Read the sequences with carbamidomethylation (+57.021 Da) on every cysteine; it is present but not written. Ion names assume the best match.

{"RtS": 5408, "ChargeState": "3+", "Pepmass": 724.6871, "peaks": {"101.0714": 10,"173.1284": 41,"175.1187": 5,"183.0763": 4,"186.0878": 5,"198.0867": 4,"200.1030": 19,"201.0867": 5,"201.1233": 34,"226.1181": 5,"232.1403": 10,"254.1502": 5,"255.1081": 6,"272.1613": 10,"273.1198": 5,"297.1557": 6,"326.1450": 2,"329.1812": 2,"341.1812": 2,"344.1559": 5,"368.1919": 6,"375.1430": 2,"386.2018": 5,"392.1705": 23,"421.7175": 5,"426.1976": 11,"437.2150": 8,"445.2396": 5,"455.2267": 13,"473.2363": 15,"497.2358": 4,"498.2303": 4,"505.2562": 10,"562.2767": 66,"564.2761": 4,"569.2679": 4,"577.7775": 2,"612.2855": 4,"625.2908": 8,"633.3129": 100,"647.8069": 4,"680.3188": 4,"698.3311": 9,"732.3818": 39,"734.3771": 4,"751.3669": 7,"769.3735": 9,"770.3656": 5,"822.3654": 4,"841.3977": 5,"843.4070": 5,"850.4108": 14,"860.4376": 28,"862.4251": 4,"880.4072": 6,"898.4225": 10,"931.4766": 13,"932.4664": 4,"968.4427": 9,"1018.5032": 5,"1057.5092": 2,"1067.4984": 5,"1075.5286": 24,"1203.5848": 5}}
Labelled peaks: [(175.1187, "y(1) +R"), (232.1403, "y(2) +G"), (392.1705, "y(3) +C"), (505.2562, "y(4) +L"), (562.2767, "y(5) +G"), (633.3129, "y(6) +A"), (732.3818, "y(7) +V"), (860.4376, "y(8) +Q"), (931.4766, "y(9) +A"), (1018.5032, "y(10) +S"), (1075.5286, "y(11) +G"), (1203.5848, "y(12) +Q"), (850.4108, "y(18)++"), (201.1233, "b(2) +SL"), (272.1613, "b(3) +A"), (329.1812, "b(4) +G"), (386.2018, "b(5) +G"), (473.2363, "b(6) +S"), (898.4225, "b(11)"), (375.1430, "y(3)-NH3"), (843.4070, "y(8)-NH3"), (1057.5092, "y(11)-H2O"), (254.1502, "b(3)-H2O"), (368.1919, "b(5)-H2O"), (455.2267, "b(6)-H2O"), (751.3669, "b(10)-H2O"), (880.4072, "b(11)-H2O"), (173.1284, "a(2)"), (445.2396, "a(6)"), (183.0763, "int. AE-H2O"), (186.0878, "int. QG"), (200.1030, "int. AQ"), (201.0867, "int. AE"), (226.1181, "int. PGA"), (255.1081, "int. QGS-H2O"), (273.1198, "int. QGS"), (297.1557, "int. PGAA"), (344.1559, "int. AQGS"), (426.1976, "int. PGAAE"), (497.2358, "int. PGAAEA"), (101.0714, "imm. Q")]
Proposed peptides:
* SLAGGSPGAAEAQGSAQVAGLCGR (0.99)
Mods: only the fixed ones; Precursor mass error: +0.2 ppm; Bond coverage: 18 of 23; From protein: Amyloid beta precursor like protein 1 (APLP1, I2CTB2); Location: 39-62; Termini: one end was not made by the enzyme; Order taken from the database: S1-L2, P7-E11

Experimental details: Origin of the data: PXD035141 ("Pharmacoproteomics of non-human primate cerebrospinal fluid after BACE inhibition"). The specimen is from Macaca mulatta. Recorded for this sample: material: cerebrospinal fluid. The protease here was trypsin. Which instrument and fragmentation? Q Exactive and HCD.